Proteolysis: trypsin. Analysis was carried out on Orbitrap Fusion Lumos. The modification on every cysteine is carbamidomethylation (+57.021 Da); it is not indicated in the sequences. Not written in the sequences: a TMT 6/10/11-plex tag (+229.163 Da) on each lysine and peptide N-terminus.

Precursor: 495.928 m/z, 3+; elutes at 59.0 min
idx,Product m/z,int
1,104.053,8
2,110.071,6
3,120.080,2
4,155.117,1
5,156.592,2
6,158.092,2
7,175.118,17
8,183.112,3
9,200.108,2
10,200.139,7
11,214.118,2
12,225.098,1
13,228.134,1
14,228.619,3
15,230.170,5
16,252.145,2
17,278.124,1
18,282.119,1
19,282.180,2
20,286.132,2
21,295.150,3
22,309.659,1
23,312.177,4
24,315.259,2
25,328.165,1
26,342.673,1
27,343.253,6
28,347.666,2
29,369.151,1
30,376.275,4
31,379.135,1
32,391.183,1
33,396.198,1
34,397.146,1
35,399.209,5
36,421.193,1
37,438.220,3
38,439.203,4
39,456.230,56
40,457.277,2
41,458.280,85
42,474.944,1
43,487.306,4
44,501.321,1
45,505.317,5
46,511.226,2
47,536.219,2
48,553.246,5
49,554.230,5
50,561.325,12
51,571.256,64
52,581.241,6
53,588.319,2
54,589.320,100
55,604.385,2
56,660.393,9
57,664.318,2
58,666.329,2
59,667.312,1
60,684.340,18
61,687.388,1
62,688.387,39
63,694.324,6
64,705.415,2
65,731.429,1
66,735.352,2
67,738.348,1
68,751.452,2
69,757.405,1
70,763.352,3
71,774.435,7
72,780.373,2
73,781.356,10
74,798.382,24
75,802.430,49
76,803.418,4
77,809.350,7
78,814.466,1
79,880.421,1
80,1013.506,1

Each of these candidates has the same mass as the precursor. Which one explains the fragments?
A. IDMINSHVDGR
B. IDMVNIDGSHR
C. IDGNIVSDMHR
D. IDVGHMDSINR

Answer B: IDMVNIDGSHR.

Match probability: 0.99
Fragment assignments: y1 +R = 175.118, y2 +H = 312.177, y2^2 = 156.592, y3 +S = 399.209, y3^2 = 200.108, y4 +G = 456.230, y4^2 = 228.619, y5 +D = 571.256, y5^2 = 286.132, y6 +I = 684.340, y6^2 = 342.673, y7 +N = 798.382, b1 +I = 343.253, b2 +D = 458.280, b3 +M = 589.320, b4 +V = 688.387, b5 +N = 802.430, y1-17 = 158.092, y2-17 = 295.150, y4-18 = 438.220, y4-17 = 439.203, y5-18 = 553.246, y5-17 = 554.230, y6-18 = 666.329, y6-17 = 667.312, y7-18 = 780.373, y7-17 = 781.356, y7-17^2 = 391.183, y8-17 = 880.421, b7-17 = 1013.506, a1 = 315.259, a3 = 561.325, a4 = 660.393, a5 = 774.435, int. NI-28 = 200.139, int. VN = 214.118, int. SH = 225.098, int. NI = 228.134, int. GSH = 282.119, int. DGSH = 397.146, immonium M = 104.053, immonium H = 110.071, intact tag = 230.170